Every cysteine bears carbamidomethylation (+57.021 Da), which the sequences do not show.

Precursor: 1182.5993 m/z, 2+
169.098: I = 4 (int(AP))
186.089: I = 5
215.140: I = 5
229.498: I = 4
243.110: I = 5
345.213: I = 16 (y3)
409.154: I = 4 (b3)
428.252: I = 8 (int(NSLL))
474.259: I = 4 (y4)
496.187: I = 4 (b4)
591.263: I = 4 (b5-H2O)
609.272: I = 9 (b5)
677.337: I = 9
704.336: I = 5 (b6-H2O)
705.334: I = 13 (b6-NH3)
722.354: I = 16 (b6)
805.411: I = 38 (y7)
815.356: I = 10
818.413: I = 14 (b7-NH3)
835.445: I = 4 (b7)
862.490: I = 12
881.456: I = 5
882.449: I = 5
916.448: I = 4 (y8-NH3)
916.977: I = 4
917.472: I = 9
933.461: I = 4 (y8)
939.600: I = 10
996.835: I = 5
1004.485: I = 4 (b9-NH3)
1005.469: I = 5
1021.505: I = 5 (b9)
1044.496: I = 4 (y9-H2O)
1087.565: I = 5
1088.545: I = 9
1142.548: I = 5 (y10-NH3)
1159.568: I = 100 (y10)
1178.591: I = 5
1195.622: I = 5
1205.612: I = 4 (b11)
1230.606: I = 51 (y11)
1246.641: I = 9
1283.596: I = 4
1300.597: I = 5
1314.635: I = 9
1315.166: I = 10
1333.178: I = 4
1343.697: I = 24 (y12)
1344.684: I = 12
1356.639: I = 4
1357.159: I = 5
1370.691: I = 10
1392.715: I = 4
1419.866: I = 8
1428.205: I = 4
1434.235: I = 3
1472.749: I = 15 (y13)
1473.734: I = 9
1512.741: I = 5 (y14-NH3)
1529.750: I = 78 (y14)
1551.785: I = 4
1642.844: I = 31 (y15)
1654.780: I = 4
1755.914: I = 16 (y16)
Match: YMNSLLIGELAPEQPSFEPTK
Estimated confidence: very strong, 99%
Modified residues: none | Chemical formula: C107H166N24O34S | Calculated monoisotopic mass: 2363.1719 Da | Error: +5.1 ppm | Bonds covered: 13 of 20 | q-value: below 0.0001 | From protein: Acyl-CoA (8-3)-desaturase (Fads1, Q920L1) | Position in protein: 87-107 | Taxon: Mus musculus | Observed mass: 2363.184 Da

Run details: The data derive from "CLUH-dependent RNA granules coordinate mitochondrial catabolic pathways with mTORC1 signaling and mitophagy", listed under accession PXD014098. The sample analysed here came from Mus musculus. Experimental condition: material: primary hepatocytes; genotype: liver-specific Cluh knockout. Proteins were proteolysed with trypsin. Precursors were fragmented using HCD; instrument: Q Exactive.